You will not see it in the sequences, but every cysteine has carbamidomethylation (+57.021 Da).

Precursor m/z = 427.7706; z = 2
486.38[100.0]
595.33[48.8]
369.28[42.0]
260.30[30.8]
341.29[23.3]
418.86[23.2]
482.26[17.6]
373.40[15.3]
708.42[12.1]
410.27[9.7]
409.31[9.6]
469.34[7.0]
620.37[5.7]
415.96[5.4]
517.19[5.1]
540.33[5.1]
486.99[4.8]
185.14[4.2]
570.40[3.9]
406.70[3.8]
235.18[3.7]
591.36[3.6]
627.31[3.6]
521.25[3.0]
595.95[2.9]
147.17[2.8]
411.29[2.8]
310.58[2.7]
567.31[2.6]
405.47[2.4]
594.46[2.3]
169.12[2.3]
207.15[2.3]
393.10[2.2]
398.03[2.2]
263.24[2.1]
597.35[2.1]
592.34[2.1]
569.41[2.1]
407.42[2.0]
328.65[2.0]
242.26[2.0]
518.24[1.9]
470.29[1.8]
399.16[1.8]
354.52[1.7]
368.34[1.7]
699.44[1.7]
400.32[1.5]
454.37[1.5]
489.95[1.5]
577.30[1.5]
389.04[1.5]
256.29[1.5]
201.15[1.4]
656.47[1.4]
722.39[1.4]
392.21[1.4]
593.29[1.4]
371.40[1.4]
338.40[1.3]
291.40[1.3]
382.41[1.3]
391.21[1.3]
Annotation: 147.17 = y1 | 260.30 = y2 | 373.40 = y3 | 486.38 = y4 | 369.28 = b4 | 482.26 = b5 | 595.33 = b6 | 708.42 = b7 | 242.26 = y2-18 | 469.34 = y4-17 | 567.31 = a6 | 418.86 = p-18^2 | 470.29 = y4-17 M+1
Proposed peptides:
1. [Gln->pyro-Glu]-QSGILIIK - very strong, 99%
Modified residues: cyclisation to pyroglutamate on the N-terminus; Formula: C40H71N9O11; Calculated mass: 853.5273 Da; Bond coverage: 4 of 7; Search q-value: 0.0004; Observed mass: 853.527 Da; Residues the ladder does not order: Q1-I4

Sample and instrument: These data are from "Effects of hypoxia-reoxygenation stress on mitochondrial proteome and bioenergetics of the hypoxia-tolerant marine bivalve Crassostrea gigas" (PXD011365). Organism: Magallana gigas. Recorded for this sample: material: gill mitochondria; extract: phosphoprotein-enriched mitochondrial proteins. The protease used was trypsin. The spectra were recorded with CID fragmentation. Fragment masses are of low resolution, good to about 0.5 m/z.